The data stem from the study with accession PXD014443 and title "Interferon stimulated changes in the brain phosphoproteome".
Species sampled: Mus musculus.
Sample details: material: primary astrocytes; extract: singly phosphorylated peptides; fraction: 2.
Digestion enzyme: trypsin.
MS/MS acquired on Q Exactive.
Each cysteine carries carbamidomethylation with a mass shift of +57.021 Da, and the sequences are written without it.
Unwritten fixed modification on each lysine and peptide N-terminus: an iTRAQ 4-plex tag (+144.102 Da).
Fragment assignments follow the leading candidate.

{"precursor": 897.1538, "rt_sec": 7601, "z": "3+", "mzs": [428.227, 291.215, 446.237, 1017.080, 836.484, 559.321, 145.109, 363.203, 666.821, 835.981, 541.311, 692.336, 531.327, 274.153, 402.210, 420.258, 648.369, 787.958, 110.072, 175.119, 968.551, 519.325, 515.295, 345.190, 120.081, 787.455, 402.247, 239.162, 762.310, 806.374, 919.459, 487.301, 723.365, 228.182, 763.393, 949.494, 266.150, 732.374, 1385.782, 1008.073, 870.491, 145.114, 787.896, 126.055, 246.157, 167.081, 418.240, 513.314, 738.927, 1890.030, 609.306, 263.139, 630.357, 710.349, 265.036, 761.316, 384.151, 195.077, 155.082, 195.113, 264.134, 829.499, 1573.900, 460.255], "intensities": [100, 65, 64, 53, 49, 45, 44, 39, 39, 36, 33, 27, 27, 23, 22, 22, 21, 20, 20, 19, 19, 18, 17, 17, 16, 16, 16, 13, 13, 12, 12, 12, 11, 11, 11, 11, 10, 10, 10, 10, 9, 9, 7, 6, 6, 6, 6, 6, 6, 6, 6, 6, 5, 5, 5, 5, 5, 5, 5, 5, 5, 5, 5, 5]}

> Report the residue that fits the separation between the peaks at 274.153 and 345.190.
Observed 71.037, residue mass 71.037, matched to alanine (A).

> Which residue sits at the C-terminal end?
Lysine, symbol K.

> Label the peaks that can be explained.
[(428.23, "b3-H2O"), (291.22, "y1"), (446.24, "b3"), (1017.08, "y17-H3PO4²⁺"), (836.48, "y13²⁺ M+1"), (559.32, "b4"), (145.11, "whole tag"), (835.98, "y13²⁺"), (541.31, "b4-H2O"), (531.33, "a4"), (274.15, "b1"), (420.26, "y2"), (648.37, "y4"), (787.96, "y12²⁺ M+1"), (968.55, "y16-H3PO4²⁺"), (519.33, "y3"), (345.19, "b2"), (787.46, "y12²⁺"), (402.25, "y2-H2O"), (763.39, "y5"), (949.49, "y7"), (870.49, "y14-H3PO4²⁺"), (246.16, "a1"), (418.24, "a3"), (738.93, "y11²⁺"), (630.36, "y4-H2O"), (195.11, "PP internal"), (1573.90, "y12")]

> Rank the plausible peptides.
1. EATLPPVS[Phospho]PPKAALSVDEVEK: very high, 99%

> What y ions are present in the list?
y1, y2, y3, y4, y5, y7, y11, y12 and y13.

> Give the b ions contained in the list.
b1, b2, b3 and b4.

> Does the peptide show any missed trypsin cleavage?
Yes; the enzyme missed 1, after K11.